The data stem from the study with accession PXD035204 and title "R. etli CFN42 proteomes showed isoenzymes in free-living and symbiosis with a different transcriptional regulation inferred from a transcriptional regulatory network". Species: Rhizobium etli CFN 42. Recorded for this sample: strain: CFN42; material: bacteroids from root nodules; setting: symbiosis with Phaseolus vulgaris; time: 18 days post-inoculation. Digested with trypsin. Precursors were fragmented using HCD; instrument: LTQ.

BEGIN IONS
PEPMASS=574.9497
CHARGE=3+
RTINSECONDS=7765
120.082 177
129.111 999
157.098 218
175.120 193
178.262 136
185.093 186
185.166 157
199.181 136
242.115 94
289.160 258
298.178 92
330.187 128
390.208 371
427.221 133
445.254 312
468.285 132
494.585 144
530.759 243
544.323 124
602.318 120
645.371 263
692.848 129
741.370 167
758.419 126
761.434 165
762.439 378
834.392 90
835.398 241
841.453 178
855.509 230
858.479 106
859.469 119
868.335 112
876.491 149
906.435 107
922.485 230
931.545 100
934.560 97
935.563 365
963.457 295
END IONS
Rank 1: TAEQC[Carbamidomethyl]FMPLTVGGGVR, probability 90%
Calculated monoisotopic mass: 1721.8229 Da
Mass error: +2.5 ppm
Matched intensity: 18%
Bonds covered: 5 of 15
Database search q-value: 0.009
Protein: Imidazole glycerol phosphate synthase subunit HisF (hisF, Q2KE61)
Precursor neutral mass: 1721.827 Da
Fragment assignments: 120.082: immonium F, 175.120: y1, 445.254: y5, 544.323: y6, 645.371: y7, 855.509: y9, 868.335: b7